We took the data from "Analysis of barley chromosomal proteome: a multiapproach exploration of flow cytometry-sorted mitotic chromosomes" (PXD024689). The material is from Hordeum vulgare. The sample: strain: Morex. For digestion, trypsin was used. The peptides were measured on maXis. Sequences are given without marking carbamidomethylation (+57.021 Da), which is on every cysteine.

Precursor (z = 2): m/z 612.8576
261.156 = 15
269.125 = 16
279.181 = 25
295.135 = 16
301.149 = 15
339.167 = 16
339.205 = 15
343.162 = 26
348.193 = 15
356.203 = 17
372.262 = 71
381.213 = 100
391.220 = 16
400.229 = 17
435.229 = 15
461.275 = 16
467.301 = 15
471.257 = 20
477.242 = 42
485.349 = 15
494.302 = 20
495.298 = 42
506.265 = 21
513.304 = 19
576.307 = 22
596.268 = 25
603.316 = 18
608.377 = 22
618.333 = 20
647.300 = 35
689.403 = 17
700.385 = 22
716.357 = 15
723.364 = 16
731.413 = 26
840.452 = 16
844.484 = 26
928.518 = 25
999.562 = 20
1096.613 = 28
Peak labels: 381.21 is y3+, 1096.61 is y10+, 343.16 is PASS internal, 844.48 is b8+, 731.41 is b7+, 279.18 is b3-H2O+, 928.52 is y8+, 471.26 is b5+, 494.30 is y4+, 618.33 is b6+, 999.56 is y9+, 603.32 is PASSFL internal, 461.28 is SFLL internal, 301.15 is b6-NH3++, 348.19 is SFL internal, 435.23 is SSFL internal
Best candidate: KPASSFLLFSK (99%)
Mods: none
Matched intensity: 43%
Cleavages seen: 7 of 10
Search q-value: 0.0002
Protein match: Predicted protein (LOC123427779, F2CTD4)
Observed mass: 1223.701 Da